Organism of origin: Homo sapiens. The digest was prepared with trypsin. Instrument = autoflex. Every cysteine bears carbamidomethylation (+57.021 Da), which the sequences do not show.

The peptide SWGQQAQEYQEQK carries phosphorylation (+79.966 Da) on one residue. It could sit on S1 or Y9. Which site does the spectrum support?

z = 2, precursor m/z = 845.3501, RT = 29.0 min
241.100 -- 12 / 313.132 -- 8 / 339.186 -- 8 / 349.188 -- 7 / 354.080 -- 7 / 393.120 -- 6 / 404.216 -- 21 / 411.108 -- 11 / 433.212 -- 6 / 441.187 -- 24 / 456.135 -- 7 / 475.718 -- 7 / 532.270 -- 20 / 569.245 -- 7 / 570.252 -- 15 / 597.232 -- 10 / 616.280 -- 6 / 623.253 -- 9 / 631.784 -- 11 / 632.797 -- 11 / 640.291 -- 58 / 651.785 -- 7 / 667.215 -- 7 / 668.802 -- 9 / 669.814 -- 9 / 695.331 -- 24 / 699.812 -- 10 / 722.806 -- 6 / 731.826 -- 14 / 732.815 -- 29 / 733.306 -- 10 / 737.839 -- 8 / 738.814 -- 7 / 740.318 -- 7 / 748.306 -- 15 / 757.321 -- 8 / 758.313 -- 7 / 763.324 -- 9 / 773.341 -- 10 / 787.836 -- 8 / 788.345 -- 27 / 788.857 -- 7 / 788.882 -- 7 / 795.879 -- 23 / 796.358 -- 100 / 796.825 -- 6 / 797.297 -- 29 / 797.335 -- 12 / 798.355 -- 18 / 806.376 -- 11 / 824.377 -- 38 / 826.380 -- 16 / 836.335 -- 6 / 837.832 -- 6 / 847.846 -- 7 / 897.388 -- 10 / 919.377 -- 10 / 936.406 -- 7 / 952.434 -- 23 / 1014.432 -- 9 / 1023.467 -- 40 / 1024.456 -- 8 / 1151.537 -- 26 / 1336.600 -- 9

The peptide is S[Phospho]WGQQAQEYQEQK; the site is S1. Placement on S1 fits y6 at 824.377, y8 at 1023.467 and y9 at 1151.537; placement on Y9 does not.

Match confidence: almost certain, 99%
Fragment annotation: 796.358 [prec-H3PO4++]; 640.291 [y10++]; 1023.467 [y8]; 824.377 [y6]; 1151.537 [y9]; 695.331 [y5]; 441.187 [b4-H3PO4]; 952.434 [y7]; 404.216 [y3]; 532.270 [y4]; 631.784 [y10-NH3++]; 411.108 [b3]; 806.376 [y6-H2O]; 897.388 [b8-H3PO4]; 668.802 [y11++]; 1336.600 [y11]; 313.132 [b3-H3PO4]; 667.215 [b5]; 354.080 [b2]; 569.245 [b5-H3PO4]; 836.335 [prec-H2O++]